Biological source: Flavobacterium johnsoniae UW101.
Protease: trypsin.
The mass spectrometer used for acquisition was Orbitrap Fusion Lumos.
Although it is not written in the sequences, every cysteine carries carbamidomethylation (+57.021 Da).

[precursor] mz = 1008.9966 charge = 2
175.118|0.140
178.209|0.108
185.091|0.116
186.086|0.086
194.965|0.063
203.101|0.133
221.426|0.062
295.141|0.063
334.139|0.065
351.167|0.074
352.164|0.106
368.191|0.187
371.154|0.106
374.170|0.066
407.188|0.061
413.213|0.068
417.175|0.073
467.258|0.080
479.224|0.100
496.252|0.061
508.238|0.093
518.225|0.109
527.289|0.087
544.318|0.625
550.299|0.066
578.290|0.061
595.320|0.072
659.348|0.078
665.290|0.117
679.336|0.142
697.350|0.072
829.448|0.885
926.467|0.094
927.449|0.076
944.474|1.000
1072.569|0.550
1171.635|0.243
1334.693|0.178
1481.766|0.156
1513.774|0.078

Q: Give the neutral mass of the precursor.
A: (m/z − 1.00728) × 2 = 2015.979 Da.

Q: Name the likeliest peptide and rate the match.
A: {"TTEGFFYVKN(+0.98)GIDQGIAR": 0.99}

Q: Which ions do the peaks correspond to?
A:
| m/z | ion |
|---|---|
| 175.12 | y1 |
| 544.32 | y5 |
| 659.35 | y6 |
| 829.45 | y8 |
| 944.47 | y9 |
| 1072.57 | y10 |
| 1171.64 | y11 |
| 1334.69 | y12 |
| 1481.77 | y13 |
| 203.10 | b2 |
| 527.29 | y5-NH3 |
| 926.47 | y9-H2O |
| 927.45 | y9-NH3 |
| 185.09 | b2-H2O |
| 371.15 | b4-H2O |
| 518.23 | b5-H2O |
| 665.29 | b6-H2O |
| 186.09 | internal QG |
| 295.14 | internal FF |
| 334.14 | internal EGF |
| 352.16 | internal GFF |

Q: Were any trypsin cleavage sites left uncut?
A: 1 in total, after K9.

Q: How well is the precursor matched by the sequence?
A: The theoretical m/z is 1009.0049, which gives an error of -8.2 ppm.